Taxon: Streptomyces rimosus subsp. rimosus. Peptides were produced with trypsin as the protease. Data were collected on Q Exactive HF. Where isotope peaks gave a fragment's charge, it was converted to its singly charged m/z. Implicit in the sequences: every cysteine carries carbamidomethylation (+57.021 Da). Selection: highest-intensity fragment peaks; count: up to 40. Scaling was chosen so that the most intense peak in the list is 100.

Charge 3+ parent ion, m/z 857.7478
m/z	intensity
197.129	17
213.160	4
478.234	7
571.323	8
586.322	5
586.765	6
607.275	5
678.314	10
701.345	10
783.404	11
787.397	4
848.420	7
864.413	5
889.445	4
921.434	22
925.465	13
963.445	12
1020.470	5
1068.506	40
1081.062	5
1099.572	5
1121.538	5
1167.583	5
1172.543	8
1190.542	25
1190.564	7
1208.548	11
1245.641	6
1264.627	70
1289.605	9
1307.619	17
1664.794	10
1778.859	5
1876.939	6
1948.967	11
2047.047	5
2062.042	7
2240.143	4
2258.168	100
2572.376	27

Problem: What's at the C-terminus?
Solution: K = lysine.

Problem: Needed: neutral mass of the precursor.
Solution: M = (m/z − 1.00728) × 3 = 2570.222 Da.

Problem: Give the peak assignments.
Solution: 197.129 = int. VP; 478.234 = y4; 586.322 = b6; 607.275 = y5; 678.314 = y6; 701.345 = b7; 848.420 = b8; 864.413 = y8; 921.434 = y9; 963.445 = b9; 1020.470 = b10; 1068.506 = y10; 1167.583 = y11; 1190.542 = b12-H2O; 1208.548 = b12; 1264.627 = y12; 1289.605 = b13-H2O; 1307.619 = b13

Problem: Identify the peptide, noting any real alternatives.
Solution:
1) KAGTEVDFDGTSVPVFGSVAEAMEK [confident, 99%]

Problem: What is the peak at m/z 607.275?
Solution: The identity of the m/z 607.275 peak is y5: the last 5 residues (EAMEK), charge 1+.